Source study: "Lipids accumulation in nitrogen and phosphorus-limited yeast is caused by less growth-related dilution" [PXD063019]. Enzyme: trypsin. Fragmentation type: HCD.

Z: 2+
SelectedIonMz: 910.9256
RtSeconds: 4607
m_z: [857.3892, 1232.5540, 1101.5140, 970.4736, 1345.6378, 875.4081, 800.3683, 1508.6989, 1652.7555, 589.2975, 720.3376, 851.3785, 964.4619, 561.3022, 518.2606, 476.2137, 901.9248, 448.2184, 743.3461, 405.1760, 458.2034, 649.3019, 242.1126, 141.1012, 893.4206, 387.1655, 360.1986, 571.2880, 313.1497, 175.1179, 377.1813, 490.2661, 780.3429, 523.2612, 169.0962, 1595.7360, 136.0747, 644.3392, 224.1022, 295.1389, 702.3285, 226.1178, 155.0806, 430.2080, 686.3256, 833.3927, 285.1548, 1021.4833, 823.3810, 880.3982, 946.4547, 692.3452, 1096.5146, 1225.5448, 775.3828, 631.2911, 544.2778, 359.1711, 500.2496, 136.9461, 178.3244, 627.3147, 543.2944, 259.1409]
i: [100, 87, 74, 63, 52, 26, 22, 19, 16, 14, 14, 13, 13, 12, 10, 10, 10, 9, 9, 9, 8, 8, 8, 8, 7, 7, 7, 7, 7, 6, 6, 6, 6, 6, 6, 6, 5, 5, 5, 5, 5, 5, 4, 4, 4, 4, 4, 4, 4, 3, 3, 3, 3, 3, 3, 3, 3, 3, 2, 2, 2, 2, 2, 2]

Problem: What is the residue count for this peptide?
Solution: It has 17 residues.

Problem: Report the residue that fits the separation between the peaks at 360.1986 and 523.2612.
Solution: The residue mass of tyrosine (Y) is 163.0633, which matches the gap of 163.0626.

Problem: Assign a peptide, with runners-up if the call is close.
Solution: APGSYLMMLGGGYYGQR
Conf.: confident, 99%

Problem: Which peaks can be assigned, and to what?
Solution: 136.0747 is imm(Y), 141.1012 is a2, 155.0806 is int(PG), 169.0962 is b2, 175.1179 is y1, 224.1022 is int(PGS-H2O), 226.1178 is b3, 242.1126 is int(PGS), 285.1548 is a4, 295.1389 is b4-H2O, 313.1497 is b4, 360.1986 is y3, 405.1760 is int(PGSY), 448.2184 is a5, 458.2034 is b5-H2O, 476.2137 is b5, 518.2606 is int(PGSYL), 523.2612 is y4, 561.3022 is a6, 571.2880 is b6-H2O, 589.2975 is b6, 649.3019 is int(PGSYLM), 686.3256 is y5, 692.3452 is a7, 702.3285 is b7-H2O, 720.3376 is b7, 743.3461 is y6, 800.3683 is y7, 823.3810 is a8, 851.3785 is b8, 857.3892 is y8, 875.4081 is y16(2+), 901.9248 is p-H2O(2+), 946.4547 is b9-H2O, 964.4619 is b9, 970.4736 is y9, 1021.4833 is b10, 1101.5140 is y10, 1232.5540 is y11, 1345.6378 is y12, 1508.6989 is y13, 1595.7360 is y14, 1652.7555 is y15

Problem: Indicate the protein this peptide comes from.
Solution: assimilatory sulfite reductase (NADPH) (FGENESH: predicted gene_1.333, A0A0K3C730, Rhodotorula toruloides), residues 1496 to 1512 (other genes whose proteins hold it: 3).

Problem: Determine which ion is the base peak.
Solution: m/z 857.3892 is identified as y8, representing the last 8 residues (GGGYYGQR), charge 1+.

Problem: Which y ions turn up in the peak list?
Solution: y1, y3, y4, y5, y6, y7, y8, y9, y10, y11, y12, y13, y14, y15 and y16.